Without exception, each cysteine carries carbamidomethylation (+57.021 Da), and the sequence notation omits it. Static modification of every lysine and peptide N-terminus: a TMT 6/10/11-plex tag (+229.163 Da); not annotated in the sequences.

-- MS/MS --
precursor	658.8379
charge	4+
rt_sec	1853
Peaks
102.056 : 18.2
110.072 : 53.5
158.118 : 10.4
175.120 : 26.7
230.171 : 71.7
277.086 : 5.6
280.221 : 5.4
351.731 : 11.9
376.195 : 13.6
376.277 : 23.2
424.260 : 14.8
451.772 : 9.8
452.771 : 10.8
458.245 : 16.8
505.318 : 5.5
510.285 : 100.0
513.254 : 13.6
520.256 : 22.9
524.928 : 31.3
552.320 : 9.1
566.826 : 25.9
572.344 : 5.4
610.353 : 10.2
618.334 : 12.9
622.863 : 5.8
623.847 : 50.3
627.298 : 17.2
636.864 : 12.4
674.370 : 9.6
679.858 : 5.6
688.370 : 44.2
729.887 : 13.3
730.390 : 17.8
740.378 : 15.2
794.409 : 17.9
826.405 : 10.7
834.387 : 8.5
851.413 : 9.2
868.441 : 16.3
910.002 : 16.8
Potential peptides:
  KMEGDLNEM(ox)EIQLNHSNR [almost certain, 99%]
Chemical formula: C103[13C]8H184N30[15N]2O37S2; Calculated mass: 2631.3151 Da; Mass error: +2.8 ppm; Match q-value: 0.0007; Observed mass: 2631.322 Da; Residues whose order the peaks leave open: K1-E3, M9-E10, S16-N17
Labelled peaks: 175.120 = y1+; 376.195 = y3+; 513.254 = y4+; 627.298 = y5+; 740.378 = y6+; 868.441 = y7+; 424.260 = b3++; 452.771 = b4++; 510.285 = b5++; 566.826 = b6++; 623.847 = b7++; 688.370 = b8++; 826.405 = b10++; 851.413 = y7-NH3+; 679.858 = b8-NH3++; 277.086 = int. EM(ox); 102.056 = imm. E; 110.072 = imm. H; 230.171 = tag ion

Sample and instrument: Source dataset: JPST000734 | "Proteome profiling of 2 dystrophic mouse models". Species of origin: Mus musculus. The sample: strain: C57BL/6 background; material: tibialis anterior muscle; health: mixed: healthy and Duchenne muscular dystrophy models; time: 80 weeks of age; multiplexed genotypes: wild type, mdx, mdx52 (3 mice each); fraction: IEF fraction 67. Proteins were cut into peptides with trypsin. Acquisition: HCD on Q Exactive.